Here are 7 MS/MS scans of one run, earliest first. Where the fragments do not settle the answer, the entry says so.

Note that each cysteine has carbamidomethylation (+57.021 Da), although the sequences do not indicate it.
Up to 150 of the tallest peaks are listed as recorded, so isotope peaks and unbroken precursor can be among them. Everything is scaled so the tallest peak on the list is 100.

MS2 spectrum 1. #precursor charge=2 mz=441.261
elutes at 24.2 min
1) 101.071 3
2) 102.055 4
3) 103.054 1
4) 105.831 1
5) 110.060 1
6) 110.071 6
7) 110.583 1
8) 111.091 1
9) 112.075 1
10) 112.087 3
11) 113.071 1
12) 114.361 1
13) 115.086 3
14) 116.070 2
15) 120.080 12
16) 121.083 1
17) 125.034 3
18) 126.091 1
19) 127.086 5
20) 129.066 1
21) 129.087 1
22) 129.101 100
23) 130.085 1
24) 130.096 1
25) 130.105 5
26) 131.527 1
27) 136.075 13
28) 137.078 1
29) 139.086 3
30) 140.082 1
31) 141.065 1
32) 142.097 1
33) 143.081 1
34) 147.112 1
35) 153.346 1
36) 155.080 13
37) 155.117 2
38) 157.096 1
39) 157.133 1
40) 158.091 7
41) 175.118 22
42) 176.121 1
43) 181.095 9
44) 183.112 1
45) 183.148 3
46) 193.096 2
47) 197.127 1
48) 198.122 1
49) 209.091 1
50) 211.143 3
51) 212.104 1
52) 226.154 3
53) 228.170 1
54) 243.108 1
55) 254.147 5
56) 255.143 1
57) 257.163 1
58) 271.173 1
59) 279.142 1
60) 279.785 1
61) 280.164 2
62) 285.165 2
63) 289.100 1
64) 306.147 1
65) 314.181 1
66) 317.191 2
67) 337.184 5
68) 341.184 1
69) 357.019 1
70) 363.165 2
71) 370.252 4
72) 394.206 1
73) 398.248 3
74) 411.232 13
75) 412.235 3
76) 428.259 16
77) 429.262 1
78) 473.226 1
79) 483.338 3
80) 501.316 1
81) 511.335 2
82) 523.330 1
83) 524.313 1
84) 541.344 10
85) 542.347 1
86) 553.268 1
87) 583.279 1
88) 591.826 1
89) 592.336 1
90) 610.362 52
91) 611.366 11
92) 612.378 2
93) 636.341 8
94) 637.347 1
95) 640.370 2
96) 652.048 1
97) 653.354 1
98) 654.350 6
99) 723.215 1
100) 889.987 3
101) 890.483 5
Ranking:
1. GPVSLPVGR	0.75
Assignments: 112.087 [R-NH3 immonium] | 127.086 [a2] | 155.080 [b2] | 158.091 [y1-NH3] | 175.118 [y1] | 176.121 [y1 M+1] | 226.154 [a3] | 254.147 [b3] | 271.173 [y5++] | 314.181 [y3-NH3] | 411.232 [y4-NH3] | 412.235 [y4-NH3 M+1] | 428.259 [y4] | 429.262 [y4 M+1] | 524.313 [y5-NH3] | 541.344 [y5] | 542.347 [y5 M+1] | 610.362 [y6-H2O] | 611.366 [y6-H2O M+1]

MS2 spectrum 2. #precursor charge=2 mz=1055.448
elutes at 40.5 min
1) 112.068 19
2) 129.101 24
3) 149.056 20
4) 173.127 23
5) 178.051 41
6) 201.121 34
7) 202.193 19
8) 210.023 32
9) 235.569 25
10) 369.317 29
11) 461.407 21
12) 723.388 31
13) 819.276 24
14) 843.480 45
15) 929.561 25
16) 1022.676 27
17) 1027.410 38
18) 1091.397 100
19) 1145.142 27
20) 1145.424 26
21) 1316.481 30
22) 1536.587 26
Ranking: none found

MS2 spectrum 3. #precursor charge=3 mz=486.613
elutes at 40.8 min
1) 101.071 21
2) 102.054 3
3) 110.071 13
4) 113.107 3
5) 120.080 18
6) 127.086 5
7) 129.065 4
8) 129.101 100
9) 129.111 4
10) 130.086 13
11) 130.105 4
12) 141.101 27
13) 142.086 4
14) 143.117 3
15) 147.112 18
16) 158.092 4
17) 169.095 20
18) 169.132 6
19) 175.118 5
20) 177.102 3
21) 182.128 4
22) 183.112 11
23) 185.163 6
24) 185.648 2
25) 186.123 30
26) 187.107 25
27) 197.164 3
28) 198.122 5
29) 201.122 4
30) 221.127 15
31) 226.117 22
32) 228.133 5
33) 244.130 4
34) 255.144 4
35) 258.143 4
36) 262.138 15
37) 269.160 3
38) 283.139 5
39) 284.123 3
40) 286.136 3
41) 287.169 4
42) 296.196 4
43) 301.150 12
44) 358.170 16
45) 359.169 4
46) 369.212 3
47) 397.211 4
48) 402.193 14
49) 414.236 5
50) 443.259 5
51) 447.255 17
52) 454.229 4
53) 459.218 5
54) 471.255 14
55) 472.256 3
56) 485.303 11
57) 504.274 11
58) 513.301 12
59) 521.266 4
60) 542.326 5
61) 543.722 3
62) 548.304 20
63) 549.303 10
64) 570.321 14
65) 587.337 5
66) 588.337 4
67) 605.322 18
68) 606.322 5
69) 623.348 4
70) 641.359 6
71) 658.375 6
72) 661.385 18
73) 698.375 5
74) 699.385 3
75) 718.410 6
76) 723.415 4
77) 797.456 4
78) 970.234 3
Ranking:
1. TAAGVLGGLSLTELR	0.80
Assignments: 102.054 [E immonium] | 158.092 [y1-NH3] | 175.118 [y1] | 226.117 [b3-H2O] | 244.130 [b3] | 283.139 [b4-H2O] | 301.150 [b4] | 485.303 [a6] | 513.301 [b6] | 542.326 [a7] | 570.321 [b7] | 718.410 [y6]

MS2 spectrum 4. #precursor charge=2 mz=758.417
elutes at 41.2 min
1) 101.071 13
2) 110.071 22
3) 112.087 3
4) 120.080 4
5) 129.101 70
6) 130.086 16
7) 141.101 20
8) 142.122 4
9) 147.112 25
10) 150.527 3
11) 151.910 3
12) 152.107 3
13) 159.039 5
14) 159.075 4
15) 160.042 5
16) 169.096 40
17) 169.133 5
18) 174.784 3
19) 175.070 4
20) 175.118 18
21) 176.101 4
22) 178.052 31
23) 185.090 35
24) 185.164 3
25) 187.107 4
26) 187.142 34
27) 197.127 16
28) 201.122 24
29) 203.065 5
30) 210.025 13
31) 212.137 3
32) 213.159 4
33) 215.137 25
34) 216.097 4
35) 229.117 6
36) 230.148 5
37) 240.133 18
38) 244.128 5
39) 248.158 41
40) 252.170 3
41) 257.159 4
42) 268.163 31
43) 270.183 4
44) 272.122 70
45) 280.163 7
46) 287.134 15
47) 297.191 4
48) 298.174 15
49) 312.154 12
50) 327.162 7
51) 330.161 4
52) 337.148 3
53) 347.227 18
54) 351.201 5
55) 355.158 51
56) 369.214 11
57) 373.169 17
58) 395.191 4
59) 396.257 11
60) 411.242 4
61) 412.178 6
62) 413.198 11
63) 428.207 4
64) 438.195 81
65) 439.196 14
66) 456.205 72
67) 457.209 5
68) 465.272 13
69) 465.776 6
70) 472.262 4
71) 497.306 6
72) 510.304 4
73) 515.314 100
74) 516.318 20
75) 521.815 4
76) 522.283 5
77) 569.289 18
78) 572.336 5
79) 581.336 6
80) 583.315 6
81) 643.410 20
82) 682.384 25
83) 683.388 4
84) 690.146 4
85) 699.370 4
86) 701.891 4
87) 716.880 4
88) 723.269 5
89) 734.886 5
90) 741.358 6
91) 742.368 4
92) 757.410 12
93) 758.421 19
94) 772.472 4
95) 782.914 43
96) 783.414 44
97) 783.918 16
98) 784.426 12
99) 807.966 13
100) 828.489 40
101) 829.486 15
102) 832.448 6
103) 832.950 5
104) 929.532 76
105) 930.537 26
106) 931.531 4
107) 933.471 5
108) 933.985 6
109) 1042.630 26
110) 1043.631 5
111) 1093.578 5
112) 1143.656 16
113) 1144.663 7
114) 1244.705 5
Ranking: unassigned

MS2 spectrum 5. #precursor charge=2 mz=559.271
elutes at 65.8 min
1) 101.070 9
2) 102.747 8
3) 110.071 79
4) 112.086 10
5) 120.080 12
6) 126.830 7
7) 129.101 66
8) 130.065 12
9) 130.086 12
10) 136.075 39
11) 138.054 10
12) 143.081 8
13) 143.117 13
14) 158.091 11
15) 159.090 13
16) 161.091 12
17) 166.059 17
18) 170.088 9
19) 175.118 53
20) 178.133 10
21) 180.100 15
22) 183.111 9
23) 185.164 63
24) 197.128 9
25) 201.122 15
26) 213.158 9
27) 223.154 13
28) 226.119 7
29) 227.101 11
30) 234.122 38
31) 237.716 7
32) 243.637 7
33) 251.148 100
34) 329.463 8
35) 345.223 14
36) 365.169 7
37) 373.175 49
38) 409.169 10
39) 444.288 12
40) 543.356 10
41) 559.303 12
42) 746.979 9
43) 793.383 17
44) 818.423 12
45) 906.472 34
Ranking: none found

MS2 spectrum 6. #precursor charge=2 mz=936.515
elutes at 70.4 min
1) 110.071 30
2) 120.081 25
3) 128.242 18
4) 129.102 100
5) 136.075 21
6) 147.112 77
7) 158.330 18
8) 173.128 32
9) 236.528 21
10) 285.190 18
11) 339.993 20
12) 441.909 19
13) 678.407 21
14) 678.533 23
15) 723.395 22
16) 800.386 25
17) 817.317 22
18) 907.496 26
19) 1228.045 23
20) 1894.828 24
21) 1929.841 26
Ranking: unknown

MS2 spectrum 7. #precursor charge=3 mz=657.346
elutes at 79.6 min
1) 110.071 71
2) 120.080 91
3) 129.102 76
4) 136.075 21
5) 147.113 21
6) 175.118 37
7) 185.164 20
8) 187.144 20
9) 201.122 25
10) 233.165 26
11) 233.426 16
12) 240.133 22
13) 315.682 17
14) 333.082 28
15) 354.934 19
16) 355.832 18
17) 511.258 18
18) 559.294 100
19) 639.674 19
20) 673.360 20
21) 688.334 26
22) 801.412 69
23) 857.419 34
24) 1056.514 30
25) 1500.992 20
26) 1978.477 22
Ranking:
1. GRVLVCGDAAGLLEPWTR	0.90
Formula: C86H140N26O25S
Order not shown by the fragments: G1-D8, A9-G11, P15-T17
Assignments: 175.118 [y1] | 333.082 [internal CGD] | 559.294 [y4] | 688.334 [y5] | 801.412 [y6] | 857.419 [b8] | 1056.514 [b11]

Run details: The sample under study is from Streptomyces coelicolor A3(2). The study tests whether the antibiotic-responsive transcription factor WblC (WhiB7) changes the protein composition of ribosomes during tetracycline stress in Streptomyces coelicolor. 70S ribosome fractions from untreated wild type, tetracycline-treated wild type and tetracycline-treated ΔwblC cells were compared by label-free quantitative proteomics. Conditions of this sample: strain: A3(2); material: 70S ribosome fraction; genotype: wblC deletion mutant; treatment: tetracycline; dose: 0.25 µg/ml; time: 2 h. The protease used was trypsin. The mass spectrometer used was Q Exactive, with HCD as the fragmentation method.